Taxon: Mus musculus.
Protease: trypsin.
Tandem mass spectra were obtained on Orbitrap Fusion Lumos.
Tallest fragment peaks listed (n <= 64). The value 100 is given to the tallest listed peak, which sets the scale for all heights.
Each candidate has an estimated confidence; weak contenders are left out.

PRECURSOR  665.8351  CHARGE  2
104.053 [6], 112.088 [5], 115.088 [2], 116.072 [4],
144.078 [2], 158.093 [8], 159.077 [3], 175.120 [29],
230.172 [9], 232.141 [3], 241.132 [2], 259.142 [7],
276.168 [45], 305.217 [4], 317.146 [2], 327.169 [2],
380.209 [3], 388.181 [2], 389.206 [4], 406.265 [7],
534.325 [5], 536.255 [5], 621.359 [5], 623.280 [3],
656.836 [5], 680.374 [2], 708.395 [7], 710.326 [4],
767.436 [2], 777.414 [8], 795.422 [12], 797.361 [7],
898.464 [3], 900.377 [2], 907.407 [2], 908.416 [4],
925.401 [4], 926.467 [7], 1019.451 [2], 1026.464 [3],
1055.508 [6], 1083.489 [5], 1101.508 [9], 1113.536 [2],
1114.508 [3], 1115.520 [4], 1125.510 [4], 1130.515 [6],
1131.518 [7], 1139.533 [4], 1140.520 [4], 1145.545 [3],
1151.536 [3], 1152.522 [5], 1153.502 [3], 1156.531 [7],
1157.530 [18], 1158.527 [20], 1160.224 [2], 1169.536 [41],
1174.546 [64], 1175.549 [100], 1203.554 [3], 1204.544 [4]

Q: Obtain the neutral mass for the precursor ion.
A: Multiplying (m/z − 1.00728) by 2 gives a neutral mass of 1329.656 Da.

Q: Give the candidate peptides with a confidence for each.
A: [TMTpro]-TQSSSMETR - high

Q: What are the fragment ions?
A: 104.05 is imm M | 112.09 is imm R-17 | 158.09 is y1-17 | 175.12 is y1 | 259.14 is y2-17 | 276.17 is y2 | 305.22 is whole tag | 388.18 is y3-17 | 406.27 is b1 | 534.33 is b2 | 536.26 is y4 | 621.36 is b3 | 623.28 is y5 | 656.84 is parent-18^2 | 708.40 is b4 | 710.33 is y6 | 777.41 is b5-18 | 795.42 is b5 | 797.36 is y7 | 898.46 is a6 | 907.41 is y8-18 | 925.40 is y8 | 926.47 is b6 | 1055.51 is b7 | 1139.53 is b8-17

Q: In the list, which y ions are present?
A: y1, y2, y4, y5, y6, y7 and y8.

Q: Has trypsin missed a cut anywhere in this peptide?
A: No missed cleavages.

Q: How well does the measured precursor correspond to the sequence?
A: From the calculated m/z, 665.8332, an error of +2.8 ppm follows.